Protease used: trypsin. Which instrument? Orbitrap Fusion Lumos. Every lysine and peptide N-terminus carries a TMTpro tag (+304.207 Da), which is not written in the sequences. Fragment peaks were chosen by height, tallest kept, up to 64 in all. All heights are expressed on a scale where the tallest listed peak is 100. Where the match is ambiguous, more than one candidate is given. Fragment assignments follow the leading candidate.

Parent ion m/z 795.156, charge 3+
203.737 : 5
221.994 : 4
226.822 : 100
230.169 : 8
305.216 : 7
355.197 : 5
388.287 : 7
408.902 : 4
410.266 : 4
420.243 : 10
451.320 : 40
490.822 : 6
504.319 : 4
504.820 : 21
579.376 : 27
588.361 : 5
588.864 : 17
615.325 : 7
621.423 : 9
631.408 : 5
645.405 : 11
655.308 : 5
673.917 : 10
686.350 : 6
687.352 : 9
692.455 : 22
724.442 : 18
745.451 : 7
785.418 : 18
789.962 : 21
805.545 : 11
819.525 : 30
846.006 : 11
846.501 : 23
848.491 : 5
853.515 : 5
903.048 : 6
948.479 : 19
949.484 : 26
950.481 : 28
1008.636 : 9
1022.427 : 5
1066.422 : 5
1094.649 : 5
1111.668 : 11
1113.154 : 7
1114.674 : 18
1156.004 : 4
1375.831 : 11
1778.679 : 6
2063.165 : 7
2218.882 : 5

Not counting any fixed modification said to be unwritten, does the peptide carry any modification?
No reportable modification.

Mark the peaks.
451.320 [y1], 579.376 [y2], 846.501 [b11++], 692.455 [y3], 789.962 [b10++], 504.820 [b4++], 724.442 [b9++], 588.864 [b6++], 645.405 [b7++], 805.545 [y4], 1375.831 [y10], 673.917 [b8++], 420.243 [b1], 1008.636 [b4], 305.216 [tag ion], 903.048 [b12++], 1094.649 [y7]

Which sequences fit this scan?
{"DGKVPALGTMLIQK": 0.99}

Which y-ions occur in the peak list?
y1, y2, y3, y4, y7 and y10.

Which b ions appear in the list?
b1, b4, b6, b7, b8, b9, b10, b11 and b12.

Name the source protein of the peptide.
Glutathione hydrolase proenzyme (ggt, Q6MHR2), residues 210 to 223.

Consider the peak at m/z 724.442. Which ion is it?
m/z 724.442 is b9++: the first 9 residues (DGKVPALGT), charge 2+.